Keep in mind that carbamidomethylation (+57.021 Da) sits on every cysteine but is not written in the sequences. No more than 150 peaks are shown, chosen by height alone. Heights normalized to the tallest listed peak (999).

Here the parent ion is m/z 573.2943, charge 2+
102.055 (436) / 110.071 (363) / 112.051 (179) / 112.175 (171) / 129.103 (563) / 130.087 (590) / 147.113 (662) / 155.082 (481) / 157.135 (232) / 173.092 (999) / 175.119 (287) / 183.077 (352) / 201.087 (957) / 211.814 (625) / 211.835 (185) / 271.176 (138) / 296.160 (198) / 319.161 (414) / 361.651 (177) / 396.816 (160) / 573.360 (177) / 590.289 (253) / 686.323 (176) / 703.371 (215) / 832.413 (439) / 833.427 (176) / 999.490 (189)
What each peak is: 102.055 (a1), 129.103 (y1-H2O), 130.087 (y1-NH3), 147.113 (y1), 173.092 (a2), 183.077 (b2-H2O), 201.087 (b2), 296.160 (b3-H2O), 319.161 (y3), 590.289 (y5), 703.371 (y6), 832.413 (y7)
Hits:
* EAIELRDGDK | 99%
Modifications: none
Formula: C47H80N14O19
Monoisotopic mass: 1144.5724 Da
Mass error: +1.4 ppm
Cleavages seen: 6 of 9
Source protein: Enolase (eno, Q0KCE2)
Neutral mass: 1144.574 Da
Order taken from the database: E1-A2, R6-D7, G8-D9

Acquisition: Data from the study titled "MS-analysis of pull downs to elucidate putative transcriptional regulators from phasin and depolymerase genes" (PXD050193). Species of origin: Cupriavidus necator H16. The sample: strain: Re2058/pCB113 (derived from H16); material: promoter pull-down eluate from crude protein extract; medium: mineral salts medium with canola oil and urea; treatment: promoter DNA pull-down. Digestion protease: trypsin. The data come from Q Exactive HF. Charge deconvolution was applied to those fragments whose charge was readable.